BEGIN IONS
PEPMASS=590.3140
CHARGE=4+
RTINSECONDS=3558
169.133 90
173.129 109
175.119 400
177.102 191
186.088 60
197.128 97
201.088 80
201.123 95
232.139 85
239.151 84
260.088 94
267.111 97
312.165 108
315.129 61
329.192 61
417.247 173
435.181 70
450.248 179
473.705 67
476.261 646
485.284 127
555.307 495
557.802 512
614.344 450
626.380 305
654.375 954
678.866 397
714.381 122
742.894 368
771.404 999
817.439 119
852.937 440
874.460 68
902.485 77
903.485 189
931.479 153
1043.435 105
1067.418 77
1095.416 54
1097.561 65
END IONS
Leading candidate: VRPCVVYGGAEIGQQIRDLER (99%)
Calculated monoisotopic mass: 2357.2274 Da
Intensity explained: 73%
Bond coverage: 10 of 20
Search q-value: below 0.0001
Protein match: ATP-dependent RNA helicase DDX3X (Ddx3x, Q62167)
Residues: 295-315
Taxon: Mus musculus
Neutral mass: 2357.227 Da
Order not fixed by the main ion series: V1-V5, G13-D18, L19-E20
Ions assigned: 771.404 is y14(2+), 654.375 is b6, 557.802 is y9(2+), 555.307 is b5, 614.344 is y10(2+), 852.937 is y15(2+), 175.119 is y1, 678.866 is y11(2+), 742.894 is y13(2+), 626.380 is a6, 903.485 is a9, 417.247 is y3, 931.479 is b9, 714.381 is y12(2+), 817.439 is b7, 239.151 is b2-NH3, 201.088 is int(AE), 874.460 is b8, 1097.561 is y9-NH3, 315.129 is int(GGAE), 186.088 is int(GQ)

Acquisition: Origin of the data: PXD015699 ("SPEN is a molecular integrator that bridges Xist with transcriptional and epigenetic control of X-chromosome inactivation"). The specimen is from Mus musculus. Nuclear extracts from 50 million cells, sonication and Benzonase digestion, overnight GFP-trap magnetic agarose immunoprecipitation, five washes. Experimental condition: material: nuclear extract; extract: GFP-trap immunoprecipitate. Digestion: trypsin. Spectra were acquired by HCD fragmentation; the instrument was Q Exactive HF-X.